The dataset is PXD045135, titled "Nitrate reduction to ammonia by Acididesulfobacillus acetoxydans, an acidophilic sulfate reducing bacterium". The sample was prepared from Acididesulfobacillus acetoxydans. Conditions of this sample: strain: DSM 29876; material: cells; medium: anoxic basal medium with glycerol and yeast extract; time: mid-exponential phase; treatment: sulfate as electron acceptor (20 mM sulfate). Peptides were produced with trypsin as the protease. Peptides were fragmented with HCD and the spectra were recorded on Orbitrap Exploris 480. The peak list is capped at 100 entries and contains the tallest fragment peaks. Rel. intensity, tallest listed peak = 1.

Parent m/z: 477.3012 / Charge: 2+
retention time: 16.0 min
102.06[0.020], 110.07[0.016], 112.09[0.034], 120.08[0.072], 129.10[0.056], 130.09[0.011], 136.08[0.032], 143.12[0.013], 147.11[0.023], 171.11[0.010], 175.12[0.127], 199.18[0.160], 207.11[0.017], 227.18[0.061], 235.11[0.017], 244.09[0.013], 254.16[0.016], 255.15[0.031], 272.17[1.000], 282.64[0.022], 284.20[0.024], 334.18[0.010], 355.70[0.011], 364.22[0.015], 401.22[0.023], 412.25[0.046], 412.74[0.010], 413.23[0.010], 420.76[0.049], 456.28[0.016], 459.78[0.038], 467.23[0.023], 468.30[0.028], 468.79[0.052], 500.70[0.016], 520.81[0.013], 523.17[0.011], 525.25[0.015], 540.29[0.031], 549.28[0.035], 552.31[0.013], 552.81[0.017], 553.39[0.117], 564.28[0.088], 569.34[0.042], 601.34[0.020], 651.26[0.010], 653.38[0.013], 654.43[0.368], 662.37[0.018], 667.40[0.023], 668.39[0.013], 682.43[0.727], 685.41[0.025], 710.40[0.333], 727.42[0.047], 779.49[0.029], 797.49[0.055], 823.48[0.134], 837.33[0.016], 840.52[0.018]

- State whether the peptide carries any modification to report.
  None to report.

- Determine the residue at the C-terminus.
  R, that is, arginine.

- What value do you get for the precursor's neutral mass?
  952.588 Da; that is (m/z − 1.00728) times 2.

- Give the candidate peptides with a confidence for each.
  ILGLREPR
Estimated confidence: secure
Alternative assignments: -

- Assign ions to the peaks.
  272.17 = y2; 682.43 = b6; 654.43 = a6; 710.40 = y6-NH3; 199.18 = a2; 823.48 = y7-NH3; 175.12 = y1; 553.39 = b5; 227.18 = b2; 468.79 = prec-NH3++; 420.76 = y7++; 727.42 = y6; 412.25 = y7-NH3++; 112.09 = immonium R-NH3; 540.29 = y4-NH3; 255.15 = y2-NH3; 779.49 = b7; 468.30 = prec-H2O++; 284.20 = b3; 401.22 = y3; 102.06 = immonium E; 840.52 = y7; 254.16 = y2-H2O; 364.22 = y6++; 653.38 = y5-NH3; 143.12 = int(LG-CO); 355.70 = y6-NH3++; 171.11 = int(LG)